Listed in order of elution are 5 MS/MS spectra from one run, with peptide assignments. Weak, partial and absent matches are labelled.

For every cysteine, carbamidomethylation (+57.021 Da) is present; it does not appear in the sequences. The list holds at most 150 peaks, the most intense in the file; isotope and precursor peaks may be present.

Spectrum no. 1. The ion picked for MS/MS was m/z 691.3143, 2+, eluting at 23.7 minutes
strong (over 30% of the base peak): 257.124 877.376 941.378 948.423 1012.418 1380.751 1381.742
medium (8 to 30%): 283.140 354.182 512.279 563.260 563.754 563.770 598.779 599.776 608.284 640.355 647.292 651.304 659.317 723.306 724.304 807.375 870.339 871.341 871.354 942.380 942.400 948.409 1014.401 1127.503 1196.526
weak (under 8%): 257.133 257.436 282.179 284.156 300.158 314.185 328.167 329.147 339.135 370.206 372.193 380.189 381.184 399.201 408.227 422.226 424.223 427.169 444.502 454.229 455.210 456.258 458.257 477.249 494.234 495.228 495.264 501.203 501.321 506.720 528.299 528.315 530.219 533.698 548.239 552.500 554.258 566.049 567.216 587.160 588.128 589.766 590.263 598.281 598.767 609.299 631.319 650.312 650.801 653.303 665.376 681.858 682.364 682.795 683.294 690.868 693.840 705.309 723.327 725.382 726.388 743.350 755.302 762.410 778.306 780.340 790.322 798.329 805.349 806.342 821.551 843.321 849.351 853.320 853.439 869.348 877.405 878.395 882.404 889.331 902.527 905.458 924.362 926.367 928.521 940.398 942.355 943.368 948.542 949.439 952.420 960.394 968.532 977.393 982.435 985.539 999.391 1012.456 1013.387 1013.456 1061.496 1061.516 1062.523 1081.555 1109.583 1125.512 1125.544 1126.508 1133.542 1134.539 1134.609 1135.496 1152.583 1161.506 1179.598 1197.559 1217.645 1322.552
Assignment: ANALAAM[Oxidation]N[Deamidated]NSMTR, fairly confident, 95%
Identified fragments: 257.124 (b3); 370.206 (b4); 424.223 (b5-NH3); 427.169 (y7-NH3 2+); 494.234 (y4); 495.264 (b6-NH3); 506.720 (y9 2+); 512.279 (b6); 554.258 (y10-H2O 2+); 563.260 (y10 2+); 589.766 (y11-H2O 2+); 590.263 (y5-H2O); 598.779 (y11 2+); 608.284 (y5); 631.319 (a7); 647.292 (y12-NH3 2+); 659.317 (b7); 682.795 (precursor-NH3 2+); 683.294 (precursor-NH3 2+ iso1); 705.309 (y6-H2O); 723.306 (y6); 724.304 (y6 iso1); 806.342 (y7-CH4SO); 853.320 (y7-NH3); 870.339 (y7); 871.341 (y7 iso1); 871.354 (b9-NH3); 877.376 (y8-CH4SO); 924.362 (y8-NH3); 941.378 (y8); 942.380 (y8 iso1); 948.423 (y9-CH4SO); 1012.418 (y9); 1061.496 (y10-CH4SO); 1125.512 (y10); 1196.526 (y11)

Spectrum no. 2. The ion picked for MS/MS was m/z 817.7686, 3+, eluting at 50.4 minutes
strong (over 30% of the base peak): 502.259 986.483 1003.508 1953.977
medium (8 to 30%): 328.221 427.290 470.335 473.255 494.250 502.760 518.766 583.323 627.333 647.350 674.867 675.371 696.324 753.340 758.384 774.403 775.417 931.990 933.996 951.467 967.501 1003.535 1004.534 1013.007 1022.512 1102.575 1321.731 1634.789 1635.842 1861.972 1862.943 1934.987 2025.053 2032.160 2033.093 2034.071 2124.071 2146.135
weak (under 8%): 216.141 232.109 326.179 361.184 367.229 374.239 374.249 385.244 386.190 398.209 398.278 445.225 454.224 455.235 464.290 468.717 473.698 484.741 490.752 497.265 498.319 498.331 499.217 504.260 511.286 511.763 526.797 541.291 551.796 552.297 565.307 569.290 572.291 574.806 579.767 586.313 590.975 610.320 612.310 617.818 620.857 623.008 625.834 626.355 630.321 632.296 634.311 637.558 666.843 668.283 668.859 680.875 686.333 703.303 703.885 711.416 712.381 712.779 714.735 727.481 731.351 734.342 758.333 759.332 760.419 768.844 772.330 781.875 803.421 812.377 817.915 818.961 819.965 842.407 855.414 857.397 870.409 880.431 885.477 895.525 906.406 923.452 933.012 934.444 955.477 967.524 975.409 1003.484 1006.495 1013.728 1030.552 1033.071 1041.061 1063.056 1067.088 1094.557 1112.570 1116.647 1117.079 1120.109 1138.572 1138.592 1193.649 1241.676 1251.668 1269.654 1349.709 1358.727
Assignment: TLIVAPQT[Dehydrated]AGCVGVVPMQCLQVK, doubtful, 25% or something unlisted, leaning, 75%
Identified fragments: 328.221 (b3); 374.239 (y3); 427.290 (b4); 445.225 (y7-NH3 2+); 470.335 (a5); 498.331 (b5); 502.259 (y8 2+); 502.760 (y8 2+ iso1); 551.796 (y9 2+); 552.297 (y9 2+ iso1); 630.321 (y5-NH3); 647.350 (y5); 758.333 (internal-PMQCLQ); 758.384 (y6-NH3); 775.417 (y6); 986.483 (y8-NH3); 1003.508 (y8); 1013.007 (y19 2+); 1094.557 (b11); 1102.575 (y9); 1193.649 (b12); 1321.731 (a14); 1349.709 (b14); 1953.977 (y18); 2124.071 (y20)

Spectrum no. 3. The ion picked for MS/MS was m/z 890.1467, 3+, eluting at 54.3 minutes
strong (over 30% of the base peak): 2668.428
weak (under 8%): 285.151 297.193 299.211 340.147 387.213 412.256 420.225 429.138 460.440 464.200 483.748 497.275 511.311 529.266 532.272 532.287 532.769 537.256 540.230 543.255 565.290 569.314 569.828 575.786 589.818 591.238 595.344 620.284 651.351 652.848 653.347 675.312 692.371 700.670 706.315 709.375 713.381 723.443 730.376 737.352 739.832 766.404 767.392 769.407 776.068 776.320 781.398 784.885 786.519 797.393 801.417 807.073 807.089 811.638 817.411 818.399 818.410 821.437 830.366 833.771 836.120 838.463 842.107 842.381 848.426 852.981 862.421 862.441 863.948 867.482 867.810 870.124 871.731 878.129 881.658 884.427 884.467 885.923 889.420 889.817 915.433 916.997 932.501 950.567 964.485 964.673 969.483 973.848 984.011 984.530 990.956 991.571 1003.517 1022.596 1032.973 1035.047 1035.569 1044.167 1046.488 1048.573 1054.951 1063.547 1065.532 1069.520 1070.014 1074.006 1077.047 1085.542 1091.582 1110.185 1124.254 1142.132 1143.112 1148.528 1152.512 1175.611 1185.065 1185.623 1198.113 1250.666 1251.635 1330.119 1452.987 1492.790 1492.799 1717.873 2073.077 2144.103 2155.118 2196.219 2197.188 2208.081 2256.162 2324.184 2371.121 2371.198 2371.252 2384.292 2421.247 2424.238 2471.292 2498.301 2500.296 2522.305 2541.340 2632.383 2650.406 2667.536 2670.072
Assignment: KAVNTSTDFVIQLDNAIKN[Deamidated]SYVVK, leaning, 65% or KAVNTSTDFVIQ[Deamidated]LDNAIKNSYVVK, doubtful, 15% or something unlisted, doubtful, 20%
Too few site-determining ions to place the modification firmly.
Identified fragments (best match): 299.211 (b3); 497.275 (b5-NH3); 532.272 (b10 2+); 595.344 (y5); 652.848 (b12 2+); 653.347 (b12 2+ iso1); 692.371 (y6-H2O); 709.375 (b13 2+); 817.411 (b8); 821.437 (y7-NH3); 838.463 (y7); 852.981 (y15 2+); 884.467 (precursor-NH3 3+); 964.485 (b9); 984.011 (y17 2+); 1022.596 (y9); 1063.547 (b10); 1185.623 (y21 2+); 1251.635 (y11); 1492.799 (y13); 1717.873 (b16); 2144.103 (b20-NH3); 2155.118 (y19); 2256.162 (y20); 2324.184 (b21); 2522.305 (b23); 2668.428 (precursor)

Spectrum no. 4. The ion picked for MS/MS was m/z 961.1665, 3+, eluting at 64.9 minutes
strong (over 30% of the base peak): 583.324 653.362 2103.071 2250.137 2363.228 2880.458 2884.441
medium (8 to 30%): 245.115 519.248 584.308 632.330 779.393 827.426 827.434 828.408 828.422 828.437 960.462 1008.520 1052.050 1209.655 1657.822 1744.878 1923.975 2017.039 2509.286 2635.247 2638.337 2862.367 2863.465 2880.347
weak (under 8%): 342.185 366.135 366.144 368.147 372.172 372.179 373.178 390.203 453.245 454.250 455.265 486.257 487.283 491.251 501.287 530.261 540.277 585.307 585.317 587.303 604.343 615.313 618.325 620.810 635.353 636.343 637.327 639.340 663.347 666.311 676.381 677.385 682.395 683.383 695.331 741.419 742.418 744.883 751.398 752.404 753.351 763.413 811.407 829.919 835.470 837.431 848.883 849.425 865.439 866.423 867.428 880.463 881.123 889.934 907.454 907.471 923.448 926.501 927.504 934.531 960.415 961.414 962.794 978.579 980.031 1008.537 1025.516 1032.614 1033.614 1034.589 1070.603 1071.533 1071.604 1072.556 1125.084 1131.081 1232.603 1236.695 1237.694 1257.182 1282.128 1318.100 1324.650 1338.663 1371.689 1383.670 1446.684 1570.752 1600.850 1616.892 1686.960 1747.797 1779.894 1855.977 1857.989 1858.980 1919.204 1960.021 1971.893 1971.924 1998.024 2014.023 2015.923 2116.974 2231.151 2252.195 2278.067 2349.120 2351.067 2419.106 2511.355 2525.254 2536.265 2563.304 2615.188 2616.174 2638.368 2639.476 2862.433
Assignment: LEEFIFSGTISGIYDPNGKAPVNIN[Deamidated]GK, doubtful, 20% or LEEFIFSGTISGIYDPNGKAPVN[Deamidated]INGK, doubtful, 5% or something unlisted, leaning, 75%
Too few site-determining ions to place the modification firmly.
Identified fragments (best match): 372.179 (b3); 390.203 (internal-EFI); 491.251 (a4); 519.248 (b4); 632.330 (b5); 742.418 (y7); 751.398 (a6); 752.404 (a6 iso1); 779.393 (b6); 837.431 (y24 3+); 866.423 (b7); 867.428 (b7 iso1); 923.448 (b8); 980.031 (y19 2+); 1008.520 (y20 2+); 1052.050 (y21 2+); 1209.655 (y12); 1600.850 (y15); 1657.822 (y16); 1744.878 (y17); 1857.989 (y18); 1858.980 (y18 iso1); 1998.024 (y20-H2O); 2103.071 (y21); 2250.137 (y22); 2363.228 (y23); 2563.304 (b24)

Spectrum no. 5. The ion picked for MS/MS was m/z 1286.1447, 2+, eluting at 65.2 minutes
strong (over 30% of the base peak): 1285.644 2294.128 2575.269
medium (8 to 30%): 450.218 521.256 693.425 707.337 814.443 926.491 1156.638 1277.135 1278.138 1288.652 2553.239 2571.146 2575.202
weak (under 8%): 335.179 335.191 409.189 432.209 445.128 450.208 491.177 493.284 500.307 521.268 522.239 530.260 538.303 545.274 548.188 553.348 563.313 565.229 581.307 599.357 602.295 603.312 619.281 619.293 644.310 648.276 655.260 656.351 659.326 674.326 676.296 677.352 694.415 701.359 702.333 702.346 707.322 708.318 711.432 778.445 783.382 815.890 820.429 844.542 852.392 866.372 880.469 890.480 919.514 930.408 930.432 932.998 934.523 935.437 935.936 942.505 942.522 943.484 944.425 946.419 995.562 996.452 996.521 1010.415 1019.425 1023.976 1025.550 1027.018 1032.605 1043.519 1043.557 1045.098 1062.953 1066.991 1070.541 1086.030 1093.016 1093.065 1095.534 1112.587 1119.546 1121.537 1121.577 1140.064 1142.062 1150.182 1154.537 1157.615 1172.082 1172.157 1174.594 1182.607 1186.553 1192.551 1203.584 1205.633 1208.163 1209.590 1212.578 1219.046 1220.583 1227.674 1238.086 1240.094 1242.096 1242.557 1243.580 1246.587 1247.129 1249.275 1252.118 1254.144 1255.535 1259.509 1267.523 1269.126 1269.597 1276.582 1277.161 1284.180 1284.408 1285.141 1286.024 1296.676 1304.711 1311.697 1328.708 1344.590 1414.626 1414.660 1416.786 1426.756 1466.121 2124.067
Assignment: YLGPNGVLQTLATGSYDIWAN[Deamidated]TSK via the M+1 peak, fairly confident, 90%
Identified fragments: 335.191 (y3); 432.209 (y4-H2O); 450.218 (y4); 521.256 (y5); 545.274 (b5); 602.295 (b6); 701.359 (b7); 707.337 (y6); 814.443 (b8); 820.429 (y7); 935.437 (y8); 942.505 (b9); 1025.550 (b10-H2O); 1043.557 (b10); 1070.541 (y20 2+); 1156.638 (b11); 1227.674 (b12); 1242.557 (y11); 1277.135 (precursor-NH3 2+); 1285.644 (precursor 2+); 1311.697 (b13-NH3); 1328.708 (b13); 1414.660 (y13); 2294.128 (y22)

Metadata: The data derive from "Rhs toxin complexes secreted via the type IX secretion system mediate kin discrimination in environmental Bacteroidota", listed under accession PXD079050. Sample source (organism): Chryseobacterium nematophagum. Sample details: material: culture supernatant (secreted proteins); genotype: wild type; time: overnight culture; extract: TCA precipitation. Cleavage enzyme: trypsin. Instrument of acquisition: timsTOF HT.